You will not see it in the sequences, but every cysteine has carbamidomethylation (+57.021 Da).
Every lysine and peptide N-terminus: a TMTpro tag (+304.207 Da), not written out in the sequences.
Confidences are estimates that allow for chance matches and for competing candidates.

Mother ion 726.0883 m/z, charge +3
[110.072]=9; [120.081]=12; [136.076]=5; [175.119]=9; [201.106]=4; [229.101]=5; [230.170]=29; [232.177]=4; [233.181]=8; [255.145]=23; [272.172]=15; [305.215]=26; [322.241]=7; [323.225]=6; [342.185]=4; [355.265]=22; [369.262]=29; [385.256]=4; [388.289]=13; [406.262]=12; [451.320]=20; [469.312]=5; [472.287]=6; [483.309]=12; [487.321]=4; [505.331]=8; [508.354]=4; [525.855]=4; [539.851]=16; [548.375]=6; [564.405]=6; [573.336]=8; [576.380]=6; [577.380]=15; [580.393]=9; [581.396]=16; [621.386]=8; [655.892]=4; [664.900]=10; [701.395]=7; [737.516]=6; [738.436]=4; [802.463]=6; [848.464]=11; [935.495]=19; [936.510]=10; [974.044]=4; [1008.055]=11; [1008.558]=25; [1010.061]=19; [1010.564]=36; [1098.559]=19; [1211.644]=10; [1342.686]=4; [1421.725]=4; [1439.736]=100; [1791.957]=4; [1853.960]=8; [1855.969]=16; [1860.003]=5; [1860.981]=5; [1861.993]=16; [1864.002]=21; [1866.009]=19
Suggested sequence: KPMLYSFQTSLPR
Assignment confidence: secure, 99%
Calculated monoisotopic mass: 2175.2371 Da
Precursor error: +2.7 ppm
Cleavages seen: 12 of 12
Precursor neutral mass: 2175.243 Da
Order taken from the database: none
Fragment matches: {"1439.736": "y12", "369.262": "b1++", "305.215": "whole tag", "255.145": "y2-NH3", "1098.559": "y9", "935.495": "y8", "539.851": "b4++", "272.172": "y2", "483.309": "b3++", "120.081": "immonium F", "848.464": "y7", "664.900": "b6++", "1211.644": "y10", "175.119": "y1", "621.386": "b5++", "573.336": "y5", "701.395": "y6", "737.516": "b1", "472.287": "y4", "802.463": "b8++", "229.101": "PM internal", "136.076": "immonium Y", "1342.686": "y11", "655.892": "b6-H2O++", "342.185": "PML internal", "201.106": "PM-CO internal", "738.436": "b7++", "385.256": "y3", "1421.725": "y12-H2O"}

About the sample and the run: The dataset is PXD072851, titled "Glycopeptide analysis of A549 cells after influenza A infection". Cells lysed in strong lysis buffer, trypsin digestion, TMT labelling, glycopeptide enrichment with phenylboronic acid beads (glyco proteome), off-line pre-fractionation, nano-LC-MS/MS on Orbitrap (Q Exactive Plus / Exploris 480). Conditions of this sample: organism: Homo sapiens; influenza A virus; strain: A549; material: cells; fraction: F13. Digestion was done with trypsin. The spectra were recorded with HCD fragmentation.